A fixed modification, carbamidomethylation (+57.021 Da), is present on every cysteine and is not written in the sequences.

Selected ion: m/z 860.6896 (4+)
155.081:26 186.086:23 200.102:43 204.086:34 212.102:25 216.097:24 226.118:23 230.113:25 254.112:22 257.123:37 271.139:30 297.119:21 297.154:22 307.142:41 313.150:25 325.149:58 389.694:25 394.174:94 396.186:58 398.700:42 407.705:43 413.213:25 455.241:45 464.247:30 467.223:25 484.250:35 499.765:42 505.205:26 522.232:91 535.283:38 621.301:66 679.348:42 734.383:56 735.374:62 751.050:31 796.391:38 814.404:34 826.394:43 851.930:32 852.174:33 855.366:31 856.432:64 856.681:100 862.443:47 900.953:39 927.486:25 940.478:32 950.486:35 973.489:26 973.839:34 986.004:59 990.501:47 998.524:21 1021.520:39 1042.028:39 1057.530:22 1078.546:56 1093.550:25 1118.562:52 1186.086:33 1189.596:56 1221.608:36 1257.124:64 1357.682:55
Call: QAAAAATQTIAASQNAAVSNKNPAAQQQLVQSCK
Probability: 99%
Chemical formula: C141H239N47O51S | Monoisotopic mass: 3438.7274 Da | Share of listed intensity explained: 69% | Bond coverage: 23 of 33 | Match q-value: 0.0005 | Neutral mass: 3438.729 Da | Residues whose order the peaks leave open: Q1-A2, T7-T9, S13-Q14, S19-N22, P23-A24, C33-K34
Matched peaks:
307.142 → y2
394.174 → y3
522.232 → y4
621.301 → y5
734.383 → y6
862.443 → y7
990.501 → y8
1118.562 → y9
1189.596 → y10
1357.682 → y12
679.348 → y12²⁺
900.953 → y16²⁺
950.486 → y17²⁺
986.004 → y18²⁺
1021.520 → y19²⁺
1078.546 → y20²⁺
1186.086 → y22²⁺
1221.608 → y23²⁺
1257.124 → y24²⁺
200.102 → b2
271.139 → b3
413.213 → b5
484.250 → b6
814.404 → b9
927.486 → b10
998.524 → b11
1042.028 → b22²⁺
505.205 → y4-NH3
254.112 → b3-NH3
325.149 → b4-NH3
396.186 → b5-NH3
467.223 → b6-NH3
796.391 → b9-H2O
856.432 → parent-NH3⁴⁺
186.086 → internal NA
212.102 → internal NP
216.097 → internal SQ
230.113 → internal TQ
257.123 → internal QQ
856.681 → parent-NH3⁴⁺ M+1

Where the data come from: The protein sample was treated with trypsin for digestion. Dissociation method: HCD.